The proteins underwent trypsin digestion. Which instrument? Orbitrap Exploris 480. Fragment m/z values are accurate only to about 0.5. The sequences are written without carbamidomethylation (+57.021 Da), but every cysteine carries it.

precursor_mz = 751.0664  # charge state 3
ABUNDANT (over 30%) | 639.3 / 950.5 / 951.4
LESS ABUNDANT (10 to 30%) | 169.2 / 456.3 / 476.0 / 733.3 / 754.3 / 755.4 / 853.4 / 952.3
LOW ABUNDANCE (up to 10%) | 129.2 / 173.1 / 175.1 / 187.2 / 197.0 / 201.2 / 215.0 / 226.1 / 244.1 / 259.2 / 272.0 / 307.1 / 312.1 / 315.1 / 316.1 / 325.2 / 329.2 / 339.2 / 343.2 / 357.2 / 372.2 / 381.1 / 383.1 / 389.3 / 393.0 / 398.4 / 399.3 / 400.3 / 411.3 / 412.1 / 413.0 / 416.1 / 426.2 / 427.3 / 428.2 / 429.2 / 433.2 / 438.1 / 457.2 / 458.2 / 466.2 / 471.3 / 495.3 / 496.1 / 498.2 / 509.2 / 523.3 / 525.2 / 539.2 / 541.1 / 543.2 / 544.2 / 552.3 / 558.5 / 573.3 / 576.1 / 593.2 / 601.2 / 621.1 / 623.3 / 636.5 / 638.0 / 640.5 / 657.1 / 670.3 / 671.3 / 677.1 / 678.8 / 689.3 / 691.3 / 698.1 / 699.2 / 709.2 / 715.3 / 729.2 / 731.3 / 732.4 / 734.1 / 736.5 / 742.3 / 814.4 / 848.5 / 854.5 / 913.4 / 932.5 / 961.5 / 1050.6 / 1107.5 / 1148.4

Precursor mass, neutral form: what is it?
2250.177 Da, which is the difference m/z − 1.00728 multiplied by 3.

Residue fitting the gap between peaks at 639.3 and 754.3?
Subtraction gives 115.0, which matches the residue mass of aspartate (D) (115.0).

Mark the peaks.
y1+ at 175.1, y3+ at 389.3, y4+ at 552.3, y5+ at 639.3, y6+ at 754.3, y7+ at 853.4, y8+ at 950.5, y8++ at 476.0, b2+ at 187.2, b3+ at 244.1, b4+ at 343.2, b5+ at 456.3, y2-NH3+ at 259.2, b2-H2O+ at 169.2, b3-H2O+ at 226.1, b4-H2O+ at 325.2, y5+ iso1 at 640.5, y6+ iso1 at 755.4, y7+ iso1 at 854.5, y8+ iso1 at 951.4

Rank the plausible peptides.
* VSGVLSSSLTVDGVPVDSYLTR	high, 99%

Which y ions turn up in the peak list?
y1, y3, y4, y5, y6, y7 and y8.

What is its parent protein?
V-type proton ATPase subunit C (LOC101251661, A0A3Q7FN07), residues 85 to 106.

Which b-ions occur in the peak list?
b2, b3, b4 and b5.

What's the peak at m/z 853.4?
Ion y7+ is the peak at m/z 853.4: the last 7 residues (VDSYLTR), charge 1+.